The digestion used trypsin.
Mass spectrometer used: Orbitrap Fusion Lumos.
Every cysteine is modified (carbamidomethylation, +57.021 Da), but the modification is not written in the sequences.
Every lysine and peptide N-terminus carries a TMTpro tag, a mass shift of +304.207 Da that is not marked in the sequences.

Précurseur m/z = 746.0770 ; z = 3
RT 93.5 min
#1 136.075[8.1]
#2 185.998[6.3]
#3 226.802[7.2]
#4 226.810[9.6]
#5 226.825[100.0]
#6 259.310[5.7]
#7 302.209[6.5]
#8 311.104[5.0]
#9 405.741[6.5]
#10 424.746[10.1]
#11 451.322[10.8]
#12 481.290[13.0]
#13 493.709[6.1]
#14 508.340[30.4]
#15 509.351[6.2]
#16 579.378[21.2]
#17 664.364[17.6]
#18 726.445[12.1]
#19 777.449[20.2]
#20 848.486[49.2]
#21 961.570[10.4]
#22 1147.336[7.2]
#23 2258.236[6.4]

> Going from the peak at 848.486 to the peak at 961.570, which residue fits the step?
It works out to 113.084, which fits leucine or isoleucine (L/I) (residue mass 113.084).

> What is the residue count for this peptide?
15 residues long.

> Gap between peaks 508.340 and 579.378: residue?
The spacing of 71.038 matches alanine (A), whose residue mass is 71.037.

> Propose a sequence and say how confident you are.
LMDLAIAEGEYFAGK
Probability: 99%
Competing matches: none close

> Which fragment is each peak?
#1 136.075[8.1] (immonium Y)
#2 185.998[6.3] (?)
#3 226.802[7.2] (?)
#4 226.810[9.6] (?)
#5 226.825[100.0] (?)
#6 259.310[5.7] (?)
#7 302.209[6.5] (?)
#8 311.104[5.0] (?)
#9 405.741[6.5] (?)
#10 424.746[10.1] (?)
#11 451.322[10.8] (y1+)
#12 481.290[13.0] (?)
#13 493.709[6.1] (?)
#14 508.340[30.4] (y2+)
#15 509.351[6.2] (?)
#16 579.378[21.2] (y3+)
#17 664.364[17.6] (b3+)
#18 726.445[12.1] (y4+)
#19 777.449[20.2] (b4+)
#20 848.486[49.2] (b5+)
#21 961.570[10.4] (b6+)
#22 1147.336[7.2] (?)
#23 2258.236[6.4] (?)